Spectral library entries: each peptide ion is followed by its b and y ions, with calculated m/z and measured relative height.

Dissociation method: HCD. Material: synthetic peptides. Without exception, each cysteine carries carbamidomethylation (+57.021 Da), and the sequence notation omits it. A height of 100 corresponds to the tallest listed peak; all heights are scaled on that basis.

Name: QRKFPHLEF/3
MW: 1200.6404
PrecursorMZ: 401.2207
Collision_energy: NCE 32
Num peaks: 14
166.086 96 y1
280.669 7 b4++
285.167 8 b2
329.195 2 b5++
397.725 100 b6++
413.262 11 b3
454.267 21 b7++
518.788 16 b8++
537.298 6 y8++
545.272 3 y4
560.330 10 b4
642.325 4 y5
657.383 5 b5
794.442 6 b6

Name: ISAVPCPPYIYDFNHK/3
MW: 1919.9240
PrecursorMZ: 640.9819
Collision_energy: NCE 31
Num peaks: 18
147.113 15 y1
201.123 11 b2
272.160 17 b3
284.172 2 y2
371.229 6 b4
398.215 2 y3
545.283 5 y4
598.790 6 y9++
647.317 100 y10++
660.310 2 y5
727.332 5 y11++
775.858 20 y12++
823.373 10 y6
825.393 2 y13++
936.457 6 y7
1099.521 2 y8
1196.573 11 y9
1293.626 38 y10

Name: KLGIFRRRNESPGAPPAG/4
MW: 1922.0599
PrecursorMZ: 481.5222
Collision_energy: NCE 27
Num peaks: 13
147.076 1 y2
244.129 2 y3
341.182 2 y4
504.623 1 b13+++
528.302 100 b14+++
560.653 8 b15+++
593.004 1 b16+++
598.996 1 y17+++
616.683 5 b17+++
635.878 1 b10++
727.921 1 b12++
756.431 1 b13++
791.950 4 b14++

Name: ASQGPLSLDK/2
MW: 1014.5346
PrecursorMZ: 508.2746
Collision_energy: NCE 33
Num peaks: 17
147.113 31 y1
159.076 29 b2
262.140 20 y2
287.135 3 b3
336.700 15 y6++
344.156 9 b4
365.211 2 y7++
375.224 17 y3
429.240 9 y8++
462.256 53 y4
472.756 5 y9++
554.293 2 b6
575.340 6 y5
672.393 38 y6
729.414 100 y7
857.473 11 y8
944.505 5 y9

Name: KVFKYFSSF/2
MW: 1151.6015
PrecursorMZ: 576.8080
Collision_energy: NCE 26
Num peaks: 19
166.086 42 y1
228.171 23 b2
253.118 49 y2
340.150 16 y3
375.239 16 b3
407.237 3 b6++
450.753 5 b7++
487.219 9 y4
494.269 23 b8++
503.334 11 b4
512.761 2 y8++
650.282 11 y5
666.397 10 b5
778.377 16 y6
813.466 16 b6
900.498 22 b7
925.445 100 y7
987.530 17 b8
1024.514 55 y8

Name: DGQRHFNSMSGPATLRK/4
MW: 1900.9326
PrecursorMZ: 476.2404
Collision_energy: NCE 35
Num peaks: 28
147.113 82 y1
173.056 3 b2
208.653 2 y3++
259.176 18 y4++
297.641 12 b5++
303.214 11 y2
343.221 47 y6++
371.175 11 b6++
371.732 16 y7++
415.248 10 y8++
416.298 36 y3
428.196 44 b7++
457.215 12 b4
471.712 100 b8++
480.768 4 y9++
517.346 97 y4
524.284 6 y10++
537.233 18 b9++
580.749 20 b10++
588.383 90 y5
594.274 25 b5
609.259 95 b11++
685.436 14 y6
741.343 8 b6
742.457 8 y7
829.489 11 y8
855.386 4 b7
942.418 4 b8

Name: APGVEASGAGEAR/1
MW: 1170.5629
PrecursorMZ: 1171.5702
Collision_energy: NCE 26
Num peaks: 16
175.119 4 y1
246.156 21 y2
432.220 2 y4
454.230 3 b5
503.257 1 y5
525.267 2 b6
560.279 3 y6
612.299 2 b7
647.311 2 y7
669.320 1 b8
718.348 22 y8
740.357 2 b9
926.421 9 b11
946.459 1 y10
997.458 8 b12
1003.480 100 y11

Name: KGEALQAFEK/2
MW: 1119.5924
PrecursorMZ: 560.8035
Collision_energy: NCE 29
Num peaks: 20
147.113 36 y1
186.124 8 b2
276.155 21 y2
314.177 5 b6++
315.166 7 b3
349.695 5 b7++
386.203 6 b4
423.224 15 y3
423.229 15 b8++
494.261 21 y4
499.287 9 b5
622.320 15 y5
627.346 10 b6
698.383 22 b7
735.404 16 y6
806.441 24 y7
845.452 24 b8
935.483 22 y8
974.494 32 b9
992.505 100 y9